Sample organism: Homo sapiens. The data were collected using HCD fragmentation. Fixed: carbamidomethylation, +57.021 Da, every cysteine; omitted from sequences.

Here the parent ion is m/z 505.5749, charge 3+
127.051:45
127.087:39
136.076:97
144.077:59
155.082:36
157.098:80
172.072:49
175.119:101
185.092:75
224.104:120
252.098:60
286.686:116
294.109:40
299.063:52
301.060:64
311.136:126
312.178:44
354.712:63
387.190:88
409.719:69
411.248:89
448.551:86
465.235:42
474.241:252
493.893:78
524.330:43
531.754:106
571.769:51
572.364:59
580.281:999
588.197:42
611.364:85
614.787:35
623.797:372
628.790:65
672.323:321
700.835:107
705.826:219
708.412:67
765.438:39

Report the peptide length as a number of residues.
13 residues in total.

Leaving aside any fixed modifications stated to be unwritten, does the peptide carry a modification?
No.

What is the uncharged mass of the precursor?
It is 1513.703 Da, since (m/z − 1.00728) × 3 gives that value.

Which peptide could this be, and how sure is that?
NGPSPDEMDIQRR
Estimated confidence: almost certain, 99%

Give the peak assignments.
175.119 -> y1, 572.364 -> y4, 286.686 -> y4++, 409.719 -> y6++, 474.241 -> y7++, 531.754 -> y8++, 580.281 -> y9++, 623.797 -> y10++, 672.323 -> y11++, 448.551 -> y11+++, 700.835 -> y12++, 172.072 -> b2, 465.235 -> y7-H2O++, 571.769 -> y9-NH3++, 614.787 -> y10-H2O++, 252.098 -> b3-NH3, 144.077 -> a2, 127.087 -> int. GP-CO, 155.082 -> int. GP, 157.098 -> int. PS-CO, 185.092 -> int. PS, 588.197 -> int. PDEMD